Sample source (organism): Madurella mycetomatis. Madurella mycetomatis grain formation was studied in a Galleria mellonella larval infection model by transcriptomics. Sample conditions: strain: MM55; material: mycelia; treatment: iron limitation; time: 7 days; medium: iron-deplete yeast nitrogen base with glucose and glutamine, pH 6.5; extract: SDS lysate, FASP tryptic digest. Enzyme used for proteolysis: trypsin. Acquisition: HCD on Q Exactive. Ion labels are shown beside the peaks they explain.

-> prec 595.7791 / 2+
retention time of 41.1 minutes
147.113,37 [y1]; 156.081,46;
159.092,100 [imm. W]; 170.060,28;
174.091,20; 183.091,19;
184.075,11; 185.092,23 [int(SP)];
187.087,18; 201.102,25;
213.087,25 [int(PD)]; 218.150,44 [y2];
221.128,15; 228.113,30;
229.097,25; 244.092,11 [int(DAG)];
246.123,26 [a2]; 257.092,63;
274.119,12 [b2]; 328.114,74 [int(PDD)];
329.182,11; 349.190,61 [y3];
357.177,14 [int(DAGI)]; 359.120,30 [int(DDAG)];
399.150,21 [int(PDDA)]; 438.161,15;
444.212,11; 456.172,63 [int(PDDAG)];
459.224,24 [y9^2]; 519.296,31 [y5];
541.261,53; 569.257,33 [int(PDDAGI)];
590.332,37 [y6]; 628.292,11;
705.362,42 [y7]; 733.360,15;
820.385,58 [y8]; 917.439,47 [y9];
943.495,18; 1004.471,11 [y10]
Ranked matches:
1. WSPDDAGIMAK [99%]
PTMs: none
Theoretical neutral mass: 1189.5438 Da
Cleavages seen: 9 of 10
Protein match: Cofilin (MMYC01_201386, A0A175WC85)
Location: 99-109
Protein's organism: Madurella mycetomatis
Observed mass: 1189.544 Da
Stretches of unproven order: G7-I8